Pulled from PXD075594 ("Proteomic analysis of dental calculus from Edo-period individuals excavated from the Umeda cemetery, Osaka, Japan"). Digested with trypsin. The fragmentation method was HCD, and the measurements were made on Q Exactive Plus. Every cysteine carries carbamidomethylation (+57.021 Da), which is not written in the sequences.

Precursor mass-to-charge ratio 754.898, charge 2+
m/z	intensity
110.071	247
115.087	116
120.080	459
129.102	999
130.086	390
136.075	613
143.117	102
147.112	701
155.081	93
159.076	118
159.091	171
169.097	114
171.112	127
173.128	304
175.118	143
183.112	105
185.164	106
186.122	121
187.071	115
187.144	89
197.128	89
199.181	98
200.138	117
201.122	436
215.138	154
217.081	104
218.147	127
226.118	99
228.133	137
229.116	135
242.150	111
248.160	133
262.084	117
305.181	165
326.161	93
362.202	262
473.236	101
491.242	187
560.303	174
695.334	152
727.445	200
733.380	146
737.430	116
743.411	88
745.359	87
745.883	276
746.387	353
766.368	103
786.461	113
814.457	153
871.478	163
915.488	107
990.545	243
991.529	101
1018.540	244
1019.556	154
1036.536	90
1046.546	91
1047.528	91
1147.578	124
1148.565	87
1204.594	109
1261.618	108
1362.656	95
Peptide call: WRVSTLAGFEGGTK
Reliability: 99%
PTMs: none | Intensity explained: 53% | Bond coverage: 8 of 13 | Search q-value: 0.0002 | Order not fixed by the main ion series: W1-L6
Peak assignments:
imm F: 120.080
y1-H2O: 129.102
y1-NH3: 130.086
y1: 147.112
imm W: 159.091
internal LAG: 242.150
y2: 248.160
y3: 305.181
b2-NH3: 326.161
y4: 362.202
y5-H2O: 473.236
y5: 491.242
y7: 695.334
b6: 743.411
precursor-H2O++: 745.883
precursor-NH3++: 746.387
y8: 766.368
a7: 786.461
b7: 814.457
b8: 871.478
a9: 990.545
b9: 1018.540
b10: 1147.578
y12-H2O: 1148.565
b11: 1204.594
b12: 1261.618
b13: 1362.656